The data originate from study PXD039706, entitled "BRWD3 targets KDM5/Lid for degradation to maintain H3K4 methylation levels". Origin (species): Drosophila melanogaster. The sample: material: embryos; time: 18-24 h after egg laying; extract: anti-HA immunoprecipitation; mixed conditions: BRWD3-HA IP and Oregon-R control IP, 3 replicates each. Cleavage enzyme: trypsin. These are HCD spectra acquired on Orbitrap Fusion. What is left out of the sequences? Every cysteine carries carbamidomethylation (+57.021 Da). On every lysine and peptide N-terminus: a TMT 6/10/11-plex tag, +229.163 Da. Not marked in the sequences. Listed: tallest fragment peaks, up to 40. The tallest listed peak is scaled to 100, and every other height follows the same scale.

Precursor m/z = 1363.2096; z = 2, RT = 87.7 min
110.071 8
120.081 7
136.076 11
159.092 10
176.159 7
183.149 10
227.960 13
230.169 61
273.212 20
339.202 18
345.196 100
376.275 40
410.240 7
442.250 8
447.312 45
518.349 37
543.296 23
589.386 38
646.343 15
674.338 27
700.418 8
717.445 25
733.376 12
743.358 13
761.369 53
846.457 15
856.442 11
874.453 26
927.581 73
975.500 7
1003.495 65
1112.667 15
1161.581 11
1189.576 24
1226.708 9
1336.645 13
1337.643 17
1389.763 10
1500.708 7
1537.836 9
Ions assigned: [(376.28, "y1"), (447.31, "y2"), (518.35, "y3"), (589.39, "y4"), (717.45, "y5"), (927.58, "y7"), (1112.67, "y9"), (1226.71, "y10"), (1389.76, "y11"), (345.20, "b1"), (442.25, "b2"), (543.30, "b3"), (674.34, "b4"), (761.37, "b5"), (874.45, "b6"), (1003.50, "b7"), (1189.58, "b8"), (1336.65, "b9"), (700.42, "y5-NH3"), (743.36, "b5-H2O"), (856.44, "b6-H2O"), (646.34, "a4"), (733.38, "a5"), (846.46, "a6"), (975.50, "a7"), (1161.58, "a8"), (339.20, "int. QPL"), (410.24, "int. PLQA"), (120.08, "imm F"), (136.08, "imm Y"), (159.09, "imm W"), (230.17, "tag ion"), (1337.64, "b9+i")]
Top candidate: DPTMSIEWFYNGQPLQAAAK (confidence 0.99)
Formula: C119[13C]8H191N27[15N]2O35S
Bonds covered: 17 of 19
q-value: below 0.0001
Protein match: Titin (sls, Q9I7U4)
Protein's organism: Drosophila melanogaster
Precursor neutral mass: 2724.405 Da
Stretches of unproven order: G12-Q13, P14-L15